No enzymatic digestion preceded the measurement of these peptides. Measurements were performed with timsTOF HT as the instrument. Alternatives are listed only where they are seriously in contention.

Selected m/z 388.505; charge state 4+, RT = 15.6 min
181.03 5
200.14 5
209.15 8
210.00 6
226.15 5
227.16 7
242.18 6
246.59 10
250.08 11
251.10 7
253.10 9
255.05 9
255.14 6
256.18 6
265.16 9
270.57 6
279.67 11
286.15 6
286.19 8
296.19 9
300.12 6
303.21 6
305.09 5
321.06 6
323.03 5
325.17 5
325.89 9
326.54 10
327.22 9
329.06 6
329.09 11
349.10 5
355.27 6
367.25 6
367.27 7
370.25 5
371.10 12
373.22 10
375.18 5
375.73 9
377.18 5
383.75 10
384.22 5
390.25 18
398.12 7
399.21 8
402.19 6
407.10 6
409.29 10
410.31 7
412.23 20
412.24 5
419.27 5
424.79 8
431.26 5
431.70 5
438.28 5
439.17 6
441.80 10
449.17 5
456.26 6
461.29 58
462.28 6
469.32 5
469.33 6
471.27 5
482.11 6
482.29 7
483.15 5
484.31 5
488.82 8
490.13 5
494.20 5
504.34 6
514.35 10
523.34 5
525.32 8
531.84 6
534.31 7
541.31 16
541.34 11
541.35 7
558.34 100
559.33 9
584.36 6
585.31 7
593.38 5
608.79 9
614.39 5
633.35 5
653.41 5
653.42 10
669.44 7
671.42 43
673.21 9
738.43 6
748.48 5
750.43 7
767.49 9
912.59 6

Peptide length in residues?
Its length is 13 residues.

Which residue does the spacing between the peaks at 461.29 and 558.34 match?
For a gap of 97.05, the match is proline (P), with residue mass 97.05.

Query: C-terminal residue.
Arginine (R).

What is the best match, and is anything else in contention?
KVPKWLKLPASKR
Confidence: secure

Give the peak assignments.
y2 +KR 303.21
y3 +S 390.25
y4 +A 461.29
y5 +P 558.34
y5 2+ 279.67
y6 +L 671.42
y8 +LK 912.59
y2-NH3 286.19
y3-NH3 373.22
y5-NH3 541.31
y6-H2O 653.41
b8-NH3 2+ 488.82
int. LKL 355.27
int. PKW 412.23

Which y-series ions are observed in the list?
y2, y3, y4, y5, y6 and y8.

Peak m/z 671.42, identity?
Ion: y6. m/z: 671.42. Corresponds to the last 6 residues (LPASKR), charge 1+.

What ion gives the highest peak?
Peak m/z 558.34 -> y5: the last 5 residues (PASKR), charge 1+.